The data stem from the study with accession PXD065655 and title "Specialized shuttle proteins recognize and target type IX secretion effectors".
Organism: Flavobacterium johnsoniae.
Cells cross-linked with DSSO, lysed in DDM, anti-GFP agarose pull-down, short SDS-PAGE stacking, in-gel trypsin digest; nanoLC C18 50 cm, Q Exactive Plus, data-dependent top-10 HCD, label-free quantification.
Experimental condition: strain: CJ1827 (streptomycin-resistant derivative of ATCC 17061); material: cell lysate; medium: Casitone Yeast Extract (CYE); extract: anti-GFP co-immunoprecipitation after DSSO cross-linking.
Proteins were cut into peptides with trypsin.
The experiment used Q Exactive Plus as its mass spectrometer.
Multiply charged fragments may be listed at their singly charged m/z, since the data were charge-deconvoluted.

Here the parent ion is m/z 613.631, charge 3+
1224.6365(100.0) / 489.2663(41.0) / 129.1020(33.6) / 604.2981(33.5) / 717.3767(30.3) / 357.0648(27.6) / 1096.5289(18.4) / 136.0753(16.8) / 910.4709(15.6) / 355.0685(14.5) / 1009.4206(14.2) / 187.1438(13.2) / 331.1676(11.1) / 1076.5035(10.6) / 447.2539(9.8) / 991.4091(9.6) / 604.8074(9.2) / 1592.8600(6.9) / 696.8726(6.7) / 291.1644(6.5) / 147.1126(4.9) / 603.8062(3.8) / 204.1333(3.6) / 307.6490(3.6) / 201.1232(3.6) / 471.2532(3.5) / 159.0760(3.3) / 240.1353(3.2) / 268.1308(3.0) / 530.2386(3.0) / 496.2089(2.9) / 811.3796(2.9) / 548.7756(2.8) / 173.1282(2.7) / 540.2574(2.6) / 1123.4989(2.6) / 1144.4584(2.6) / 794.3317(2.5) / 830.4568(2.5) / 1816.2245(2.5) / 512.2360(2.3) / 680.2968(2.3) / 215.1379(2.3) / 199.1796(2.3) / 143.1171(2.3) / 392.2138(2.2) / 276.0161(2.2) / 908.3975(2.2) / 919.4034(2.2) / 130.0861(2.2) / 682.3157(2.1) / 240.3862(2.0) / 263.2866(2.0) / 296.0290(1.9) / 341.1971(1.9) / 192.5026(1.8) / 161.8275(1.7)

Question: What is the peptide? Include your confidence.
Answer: KDGSEYNGGTILDPTSGK - secure, 99%

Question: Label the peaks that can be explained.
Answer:
y1-H2O: 129.1020
y1-NH3: 130.0861
imm. Y: 136.0753
y1: 147.1126
y2: 204.1333
y3: 291.1644
y4: 392.2138
y5-H2O: 471.2532
y5: 489.2663
b10-H2O^2+: 496.2089
y6: 604.2981
y7: 717.3767
b7: 794.3317
y8: 830.4568
b10-H2O: 991.4091
b10: 1009.4206

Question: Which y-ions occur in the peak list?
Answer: y1, y2, y3, y4, y5, y6, y7 and y8.

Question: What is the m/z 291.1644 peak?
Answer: That peak, m/z 291.1644, is y3: the last 3 residues (SGK), charge 1+.